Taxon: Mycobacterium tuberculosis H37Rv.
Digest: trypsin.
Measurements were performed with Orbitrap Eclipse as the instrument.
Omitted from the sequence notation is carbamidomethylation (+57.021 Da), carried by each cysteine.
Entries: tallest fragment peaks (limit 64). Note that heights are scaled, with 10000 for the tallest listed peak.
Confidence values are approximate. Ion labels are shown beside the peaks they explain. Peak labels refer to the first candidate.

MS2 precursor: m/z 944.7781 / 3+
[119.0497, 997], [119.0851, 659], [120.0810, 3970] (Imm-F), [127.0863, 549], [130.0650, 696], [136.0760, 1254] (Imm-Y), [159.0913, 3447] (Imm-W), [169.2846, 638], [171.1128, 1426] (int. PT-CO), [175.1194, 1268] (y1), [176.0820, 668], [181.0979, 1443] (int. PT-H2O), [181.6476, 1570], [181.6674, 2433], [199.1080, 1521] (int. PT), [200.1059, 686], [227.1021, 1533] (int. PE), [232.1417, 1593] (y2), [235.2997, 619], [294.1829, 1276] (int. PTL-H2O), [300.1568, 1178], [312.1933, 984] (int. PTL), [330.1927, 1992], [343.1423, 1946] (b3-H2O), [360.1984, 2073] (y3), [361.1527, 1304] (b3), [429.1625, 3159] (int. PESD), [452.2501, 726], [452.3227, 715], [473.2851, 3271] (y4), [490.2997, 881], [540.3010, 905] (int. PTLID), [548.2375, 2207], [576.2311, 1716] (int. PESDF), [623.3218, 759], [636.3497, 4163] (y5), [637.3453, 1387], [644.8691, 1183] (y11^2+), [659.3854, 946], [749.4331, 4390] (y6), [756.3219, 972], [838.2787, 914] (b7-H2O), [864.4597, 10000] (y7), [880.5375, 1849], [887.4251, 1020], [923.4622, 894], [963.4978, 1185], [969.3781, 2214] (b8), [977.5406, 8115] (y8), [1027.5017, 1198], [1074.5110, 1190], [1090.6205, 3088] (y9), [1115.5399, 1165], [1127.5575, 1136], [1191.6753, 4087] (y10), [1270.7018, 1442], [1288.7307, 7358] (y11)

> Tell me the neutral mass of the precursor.
A neutral mass of 2831.312 Da follows from (m/z − 1.00728) × 3.

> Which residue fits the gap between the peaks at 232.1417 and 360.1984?
Observed 128.0567, residue mass 128.0586, matched to glutamine (Q).

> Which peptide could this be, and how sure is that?
1. SSWYGDCLPESDFPTLIDLYLQGR 99%

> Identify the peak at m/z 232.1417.
The signal at m/z 232.1417 is annotated y2: the last 2 residues (GR), charge 1+.

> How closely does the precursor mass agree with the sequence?
The m/z should be 944.7777 in theory, so the error is +0.4 ppm.